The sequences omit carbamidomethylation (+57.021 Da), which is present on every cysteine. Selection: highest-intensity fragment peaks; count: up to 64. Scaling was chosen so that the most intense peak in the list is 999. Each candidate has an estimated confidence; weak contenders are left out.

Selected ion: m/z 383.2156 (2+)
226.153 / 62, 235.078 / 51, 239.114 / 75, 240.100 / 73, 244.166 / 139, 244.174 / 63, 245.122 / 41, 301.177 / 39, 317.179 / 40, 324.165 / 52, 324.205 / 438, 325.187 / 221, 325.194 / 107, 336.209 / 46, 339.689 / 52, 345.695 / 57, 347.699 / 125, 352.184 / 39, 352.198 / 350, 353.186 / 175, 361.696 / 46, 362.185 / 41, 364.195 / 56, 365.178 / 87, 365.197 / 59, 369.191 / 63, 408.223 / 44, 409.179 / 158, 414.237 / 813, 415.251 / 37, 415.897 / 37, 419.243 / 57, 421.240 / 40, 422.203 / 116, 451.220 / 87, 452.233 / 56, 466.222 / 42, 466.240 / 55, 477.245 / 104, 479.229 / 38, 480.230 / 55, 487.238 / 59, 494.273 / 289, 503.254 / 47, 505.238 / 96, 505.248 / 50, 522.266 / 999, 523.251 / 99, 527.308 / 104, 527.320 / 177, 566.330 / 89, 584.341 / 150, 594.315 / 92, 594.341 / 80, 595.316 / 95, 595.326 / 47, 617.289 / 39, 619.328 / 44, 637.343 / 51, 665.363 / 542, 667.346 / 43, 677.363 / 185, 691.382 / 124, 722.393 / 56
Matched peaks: 226.15 is y2-H2O | 244.17 is y2 | 409.18 is b4 | 494.27 is a5 | 522.27 is b5 | 619.33 is b6
Candidate sequences:
1) VHGDLPK, probability 0.70
Precursor neutral mass: 764.417 Da

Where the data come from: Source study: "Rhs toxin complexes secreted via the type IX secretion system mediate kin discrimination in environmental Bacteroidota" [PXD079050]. Organism: Chryseobacterium nematophagum. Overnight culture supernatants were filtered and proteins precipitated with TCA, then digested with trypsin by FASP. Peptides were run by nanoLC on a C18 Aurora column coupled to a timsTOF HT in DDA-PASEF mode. Conditions of this sample: material: culture supernatant (secreted proteins); time: overnight culture; extract: TCA precipitation. The peptides result from digestion with trypsin. The mass spectrometer used for acquisition was timsTOF HT.